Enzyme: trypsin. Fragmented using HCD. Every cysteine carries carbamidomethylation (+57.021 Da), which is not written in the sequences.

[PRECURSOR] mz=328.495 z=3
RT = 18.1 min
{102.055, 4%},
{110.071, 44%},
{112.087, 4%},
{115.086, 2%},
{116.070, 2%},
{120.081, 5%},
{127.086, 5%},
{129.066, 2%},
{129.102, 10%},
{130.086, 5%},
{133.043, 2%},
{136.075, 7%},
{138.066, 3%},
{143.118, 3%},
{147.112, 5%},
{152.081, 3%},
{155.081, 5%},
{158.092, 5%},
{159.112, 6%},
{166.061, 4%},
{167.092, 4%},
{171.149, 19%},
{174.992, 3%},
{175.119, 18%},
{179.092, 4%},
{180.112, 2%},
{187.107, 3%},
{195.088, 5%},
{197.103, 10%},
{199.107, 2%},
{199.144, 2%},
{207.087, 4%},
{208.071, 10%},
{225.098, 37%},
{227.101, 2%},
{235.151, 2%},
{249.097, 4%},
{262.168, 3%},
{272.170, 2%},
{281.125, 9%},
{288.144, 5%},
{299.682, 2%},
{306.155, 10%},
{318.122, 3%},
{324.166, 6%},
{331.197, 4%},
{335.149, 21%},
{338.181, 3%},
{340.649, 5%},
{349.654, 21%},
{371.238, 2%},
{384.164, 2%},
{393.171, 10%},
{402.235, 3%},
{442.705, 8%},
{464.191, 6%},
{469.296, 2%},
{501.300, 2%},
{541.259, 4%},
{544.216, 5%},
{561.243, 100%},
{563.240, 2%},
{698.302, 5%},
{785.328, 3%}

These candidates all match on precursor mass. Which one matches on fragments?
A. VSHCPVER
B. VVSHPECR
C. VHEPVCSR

Selected: B, VVSHPECR.

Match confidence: almost certain, 99%
Peak assignments: immonium E at 102.055; immonium H at 110.071; immonium R-NH3 at 112.087; immonium C(cam) at 133.043; y1-NH3 at 158.092; internal VS-CO at 159.112; a2 at 171.149; y1 at 175.119; internal VS at 187.107; internal SH-CO at 197.103; internal PE-CO at 199.107; b2 at 199.144; internal SH-H2O at 207.087; internal SH at 225.098; internal PE at 227.101; y4²⁺ at 281.125; internal VSH-H2O at 306.155; y2-NH3 at 318.122; internal VSH at 324.166; y2 at 335.149; y5-H2O²⁺ at 340.649; y5²⁺ at 349.654; y6-H2O²⁺ at 384.164; y6²⁺ at 393.171; y7²⁺ at 442.705; y3 at 464.191; y4-NH3 at 544.216; y4 at 561.243; y5 at 698.302; y6 at 785.328